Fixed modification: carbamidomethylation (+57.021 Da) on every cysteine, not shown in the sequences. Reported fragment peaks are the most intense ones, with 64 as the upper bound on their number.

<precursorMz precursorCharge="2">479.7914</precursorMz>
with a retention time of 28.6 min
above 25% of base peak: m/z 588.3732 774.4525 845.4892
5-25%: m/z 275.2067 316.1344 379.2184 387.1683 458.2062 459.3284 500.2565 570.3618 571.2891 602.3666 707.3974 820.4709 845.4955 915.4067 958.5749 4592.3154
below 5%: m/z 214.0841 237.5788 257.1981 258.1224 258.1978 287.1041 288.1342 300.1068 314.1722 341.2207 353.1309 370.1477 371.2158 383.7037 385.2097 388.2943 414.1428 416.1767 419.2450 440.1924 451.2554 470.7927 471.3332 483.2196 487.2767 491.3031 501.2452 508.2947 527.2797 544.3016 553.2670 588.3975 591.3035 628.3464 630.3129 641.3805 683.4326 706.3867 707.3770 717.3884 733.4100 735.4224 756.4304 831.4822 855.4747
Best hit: LAWEALKK (50%); IAWEALKK (50%)
These differ only by I and L, which have the same mass.
Observed mass: 957.568 Da
Marked peaks (best match): 275.21 (y2), 388.29 (y3), 459.33 (y4), 588.37 (y5), 774.45 (y6), 845.49 (y7), 500.26 (b4), 571.29 (b5), 257.20 (y2-18), 570.36 (y5-18), 756.43 (y6-18), 379.22 (y6-17^2), 470.79 (precursor-18^2), 958.57 (precursor), 258.12 (int. AW), 314.17 (int. EAL), 387.17 (int. AWE), 458.21 (int. AWEA)

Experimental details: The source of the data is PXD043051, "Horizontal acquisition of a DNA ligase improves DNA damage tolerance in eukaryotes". The sample was taken from Adineta vaga. The sample: material: whole animal soluble protein extract. Digested with trypsin. The instrument was timsTOF Pro.